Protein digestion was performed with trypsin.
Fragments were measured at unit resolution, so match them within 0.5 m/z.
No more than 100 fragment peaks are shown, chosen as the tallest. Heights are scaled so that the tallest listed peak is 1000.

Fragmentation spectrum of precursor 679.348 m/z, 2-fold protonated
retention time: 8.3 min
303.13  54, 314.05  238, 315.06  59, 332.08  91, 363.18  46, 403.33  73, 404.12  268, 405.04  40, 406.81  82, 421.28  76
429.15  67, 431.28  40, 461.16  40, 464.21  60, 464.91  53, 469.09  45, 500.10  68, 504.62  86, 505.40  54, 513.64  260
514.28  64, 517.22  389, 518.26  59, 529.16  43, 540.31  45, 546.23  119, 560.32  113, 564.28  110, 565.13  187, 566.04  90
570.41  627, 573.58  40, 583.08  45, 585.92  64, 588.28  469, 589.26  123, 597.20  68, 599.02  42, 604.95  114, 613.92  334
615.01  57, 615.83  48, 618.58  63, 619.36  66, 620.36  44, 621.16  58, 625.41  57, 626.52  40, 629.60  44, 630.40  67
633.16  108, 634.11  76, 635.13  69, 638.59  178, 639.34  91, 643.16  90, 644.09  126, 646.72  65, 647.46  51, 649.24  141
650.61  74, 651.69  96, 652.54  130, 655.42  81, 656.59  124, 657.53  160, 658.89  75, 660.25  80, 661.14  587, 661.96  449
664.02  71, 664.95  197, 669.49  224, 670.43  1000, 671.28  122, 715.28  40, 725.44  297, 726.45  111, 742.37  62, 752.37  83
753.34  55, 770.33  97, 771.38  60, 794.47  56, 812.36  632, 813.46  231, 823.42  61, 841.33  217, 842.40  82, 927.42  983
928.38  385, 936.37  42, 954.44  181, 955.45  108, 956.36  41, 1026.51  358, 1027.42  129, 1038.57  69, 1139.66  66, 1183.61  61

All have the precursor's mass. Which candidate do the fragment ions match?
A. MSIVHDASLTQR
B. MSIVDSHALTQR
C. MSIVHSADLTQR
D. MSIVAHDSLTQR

B fits best.

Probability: 0.99
Peak identities:
303.13 y2
314.05 b3-18
332.08 b3
363.18 y6(2+)
404.12 y3
405.04 y3 iso1
406.81 y7(2+)
431.28 b4
464.21 y8(2+)
513.64 y9(2+)
517.22 y4
546.23 b5
570.41 y10(2+)
588.28 y5
589.26 y5 iso1
613.92 y11(2+)
633.16 b6
670.43 prec-18(2+)
725.44 y6
726.45 y6 iso1
752.37 b7-18
770.33 b7
771.38 b7 iso1
794.47 y7-18
812.36 y7
813.46 y7 iso1
823.42 b8-18
841.33 b8
842.40 b8 iso1
927.42 y8
928.38 y8 iso1
936.37 b9-18
954.44 b9
955.45 b9 iso1
1026.51 y9
1027.42 y9 iso1
1139.66 y10
1183.61 b11